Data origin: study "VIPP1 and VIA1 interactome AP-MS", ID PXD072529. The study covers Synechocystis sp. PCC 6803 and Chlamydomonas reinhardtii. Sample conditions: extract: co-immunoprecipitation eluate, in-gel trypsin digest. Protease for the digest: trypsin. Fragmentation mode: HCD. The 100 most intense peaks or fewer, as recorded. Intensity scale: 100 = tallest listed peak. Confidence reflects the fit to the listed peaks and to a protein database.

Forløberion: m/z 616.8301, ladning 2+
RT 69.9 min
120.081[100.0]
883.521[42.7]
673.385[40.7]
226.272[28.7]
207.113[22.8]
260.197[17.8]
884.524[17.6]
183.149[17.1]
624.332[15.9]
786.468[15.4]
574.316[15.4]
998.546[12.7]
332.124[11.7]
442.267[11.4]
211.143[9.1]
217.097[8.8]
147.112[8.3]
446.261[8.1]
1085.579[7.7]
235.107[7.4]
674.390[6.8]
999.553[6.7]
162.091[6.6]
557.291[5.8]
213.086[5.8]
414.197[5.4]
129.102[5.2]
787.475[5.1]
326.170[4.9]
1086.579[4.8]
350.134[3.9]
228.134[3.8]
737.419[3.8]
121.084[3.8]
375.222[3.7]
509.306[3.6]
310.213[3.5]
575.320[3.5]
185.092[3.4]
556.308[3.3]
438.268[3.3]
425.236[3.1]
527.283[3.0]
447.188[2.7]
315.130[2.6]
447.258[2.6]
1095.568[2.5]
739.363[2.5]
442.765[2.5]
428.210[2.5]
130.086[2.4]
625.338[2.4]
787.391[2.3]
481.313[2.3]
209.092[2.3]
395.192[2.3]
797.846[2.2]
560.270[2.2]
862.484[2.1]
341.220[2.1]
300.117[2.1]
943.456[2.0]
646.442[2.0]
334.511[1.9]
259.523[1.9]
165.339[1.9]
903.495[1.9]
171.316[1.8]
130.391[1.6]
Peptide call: FSDPIVQADIK
Confidence: 99%
Close rivals: none close
Modified residues: none | Formula: C56H89N13O18 | Theoretical neutral mass: 1231.6449 Da | Precursor error: +0.6 ppm | Matched intensity: 87% | Bond coverage: 10 of 10 | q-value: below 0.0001 | Observed mass: 1231.646 Da
Peak labels: 120.081 = imm(F); 121.084 = imm(F) isotope; 129.102 = y1-H2O; 130.086 = y1-NH3; 147.112 = y1; 183.149 = internal PI-CO; 185.092 = internal DP-CO; 207.113 = a2; 211.143 = internal PI; 213.086 = internal DP; 217.097 = b2-H2O; 228.134 = internal VQ; 235.107 = b2; 260.197 = y2; 300.117 = internal SDP; 310.213 = internal PIV; 315.130 = internal QAD; 326.170 = internal DPI; 332.124 = b3-H2O; 341.220 = internal IVQ; 350.134 = b3; 375.222 = y3; 414.197 = internal VQAD; 425.236 = internal DPIV; 428.210 = internal QADI; 438.268 = internal PIVQ; 442.267 = y8^2+; 442.765 = y8^2+ isotope; 446.261 = y4; 447.188 = b4; 509.306 = internal PIVQA; 556.308 = y5-H2O; 557.291 = y5-NH3; 560.270 = b5; 574.316 = y5; 575.320 = y5 isotope; 624.332 = internal PIVQAD; 625.338 = internal PIVQAD isotope; 673.385 = y6; 674.390 = y6 isotope; 786.468 = y7; 787.391 = b7; 787.475 = y7 isotope; 883.521 = y8; 884.524 = y8 isotope; 998.546 = y9; 999.553 = y9 isotope; 1085.579 = y10; 1086.579 = y10 isotope